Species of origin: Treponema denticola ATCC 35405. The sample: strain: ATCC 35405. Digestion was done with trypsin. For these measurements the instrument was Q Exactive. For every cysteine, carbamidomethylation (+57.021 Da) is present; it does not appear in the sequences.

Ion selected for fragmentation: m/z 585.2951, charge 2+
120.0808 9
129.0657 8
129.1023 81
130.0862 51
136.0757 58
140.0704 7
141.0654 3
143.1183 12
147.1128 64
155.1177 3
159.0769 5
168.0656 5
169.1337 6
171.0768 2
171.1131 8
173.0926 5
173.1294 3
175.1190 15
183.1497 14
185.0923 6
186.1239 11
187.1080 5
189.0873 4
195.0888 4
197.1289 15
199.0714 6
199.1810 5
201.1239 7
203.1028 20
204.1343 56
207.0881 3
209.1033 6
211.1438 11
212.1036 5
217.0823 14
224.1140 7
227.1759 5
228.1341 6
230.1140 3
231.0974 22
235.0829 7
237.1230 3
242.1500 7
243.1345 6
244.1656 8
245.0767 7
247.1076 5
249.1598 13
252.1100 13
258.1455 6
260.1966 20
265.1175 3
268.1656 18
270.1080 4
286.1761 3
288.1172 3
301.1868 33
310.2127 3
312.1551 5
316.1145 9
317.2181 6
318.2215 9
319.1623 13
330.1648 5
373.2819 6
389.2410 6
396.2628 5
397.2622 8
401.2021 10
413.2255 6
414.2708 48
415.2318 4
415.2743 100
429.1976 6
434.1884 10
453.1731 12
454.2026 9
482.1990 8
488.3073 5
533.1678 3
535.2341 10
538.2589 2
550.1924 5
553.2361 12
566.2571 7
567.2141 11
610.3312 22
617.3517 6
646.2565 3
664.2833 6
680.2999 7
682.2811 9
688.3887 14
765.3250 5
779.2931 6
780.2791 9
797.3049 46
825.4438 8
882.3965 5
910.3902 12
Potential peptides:
  TENHAEDILK - very high, 99%
PTMs: none
Formula: C49H80N14O19
Intensity explained: 36%
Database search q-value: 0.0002
Protein: Type I restriction-modification system, R subunit (hsdR-2, Q73J29)
Residues: 482-491
Species: Treponema denticola
Fragment assignments: y1-H2O = 129.1023, y1 = 147.1128, y1-NH3 = 130.0862, b7 = 797.3049, b2 = 231.0974, a2 = 203.1028, y2 = 260.1966, y6 = 688.3887, b5 = 553.2361, b8 = 910.3902, internal-HAED = 453.1731, internal-AED = 316.1145, b6 = 682.2811, b7-NH3 = 780.2791, a4 = 454.2026, b4 = 482.1990, y7 = 825.4438, y5 = 617.3517, b7-H2O = 779.2931, y3 = 373.2819, y7++ = 413.2255, internal-AEDI = 429.1976, y4 = 488.3073, a8 = 882.3965